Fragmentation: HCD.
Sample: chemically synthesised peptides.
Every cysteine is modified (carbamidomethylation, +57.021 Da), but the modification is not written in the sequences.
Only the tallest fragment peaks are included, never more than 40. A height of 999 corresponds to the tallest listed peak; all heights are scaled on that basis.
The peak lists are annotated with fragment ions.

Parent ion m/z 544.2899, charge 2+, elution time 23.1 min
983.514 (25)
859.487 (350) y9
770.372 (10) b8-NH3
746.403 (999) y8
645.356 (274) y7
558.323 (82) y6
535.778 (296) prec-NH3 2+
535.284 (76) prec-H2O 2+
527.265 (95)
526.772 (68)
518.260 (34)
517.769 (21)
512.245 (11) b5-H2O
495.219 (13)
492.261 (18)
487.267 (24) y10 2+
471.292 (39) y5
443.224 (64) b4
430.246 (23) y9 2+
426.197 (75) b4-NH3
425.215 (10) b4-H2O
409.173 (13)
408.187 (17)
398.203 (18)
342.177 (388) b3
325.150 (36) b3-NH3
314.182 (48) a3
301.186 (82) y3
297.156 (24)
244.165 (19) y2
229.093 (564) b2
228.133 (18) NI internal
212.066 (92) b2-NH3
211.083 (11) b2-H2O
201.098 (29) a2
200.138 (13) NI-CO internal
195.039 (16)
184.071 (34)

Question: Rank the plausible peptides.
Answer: {"NNITSSGIGPK": "near certain, 99%"}

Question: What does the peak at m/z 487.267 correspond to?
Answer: Ion: y10 2+. m/z: 487.267. Corresponds to the last 10 residues (NITSSGIGPK), charge 2+.

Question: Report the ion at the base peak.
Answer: m/z 746.403 is assigned as y8, that is, the last 8 residues (TSSGIGPK), charge 1+.

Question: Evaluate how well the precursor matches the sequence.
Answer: Error -1.6 ppm vs. calculated m/z 544.2907.

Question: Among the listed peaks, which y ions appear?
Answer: y2, y3, y5, y6, y7, y8, y9 and y10.